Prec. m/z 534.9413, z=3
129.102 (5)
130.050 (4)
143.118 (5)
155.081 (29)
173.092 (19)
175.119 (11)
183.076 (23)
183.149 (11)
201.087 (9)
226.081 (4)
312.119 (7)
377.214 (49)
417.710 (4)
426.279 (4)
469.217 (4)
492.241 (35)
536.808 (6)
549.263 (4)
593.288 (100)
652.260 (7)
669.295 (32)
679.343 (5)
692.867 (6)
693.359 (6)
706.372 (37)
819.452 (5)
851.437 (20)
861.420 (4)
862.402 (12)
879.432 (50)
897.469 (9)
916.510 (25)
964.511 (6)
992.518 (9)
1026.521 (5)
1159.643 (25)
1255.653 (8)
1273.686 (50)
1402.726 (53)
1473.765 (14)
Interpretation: EAENSRPIITDTTR, probability 99%
Precursor error: +0.7 ppm
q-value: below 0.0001
Protein's organism: Sordaria macrospora
Measured neutral mass: 1601.802 Da
Order taken from the database: none
Fragment annotation:
129.102 (5) = unknown
130.050 (4) = unknown
143.118 (5) = unknown
155.081 (29) = unknown
173.092 (19) = a2
175.119 (11) = y1
183.076 (23) = b2-H2O
183.149 (11) = unknown
201.087 (9) = b2
226.081 (4) = unknown
312.119 (7) = b3-H2O
377.214 (49) = y3
417.710 (4) = unknown
426.279 (4) = unknown
469.217 (4) = unknown
492.241 (35) = y4
536.808 (6) = y9++
549.263 (4) = unknown
593.288 (100) = y5
652.260 (7) = unknown
669.295 (32) = b6-H2O
679.343 (5) = unknown
692.867 (6) = y12-H2O++
693.359 (6) = y12-NH3++
706.372 (37) = y6
819.452 (5) = y7
851.437 (20) = unknown
861.420 (4) = unknown
862.402 (12) = unknown
879.432 (50) = b8-H2O
897.469 (9) = unknown
916.510 (25) = y8
964.511 (6) = unknown
992.518 (9) = b9-H2O
1026.521 (5) = unknown
1159.643 (25) = y10
1255.653 (8) = unknown
1273.686 (50) = y11
1402.726 (53) = y12
1473.765 (14) = y13

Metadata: The sample analysed here came from Sordaria macrospora. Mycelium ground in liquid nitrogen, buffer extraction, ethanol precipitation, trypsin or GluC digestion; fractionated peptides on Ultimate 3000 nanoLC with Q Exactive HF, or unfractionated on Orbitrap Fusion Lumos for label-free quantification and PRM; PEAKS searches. Experimental condition: strain: R19027 (wild type); genotype: wild type; genome: PRJNA391581; material: mycelium; time: 7 days; medium: BMM liquid medium; method: trypsin digestion, pH 8. enzyme=trypsin.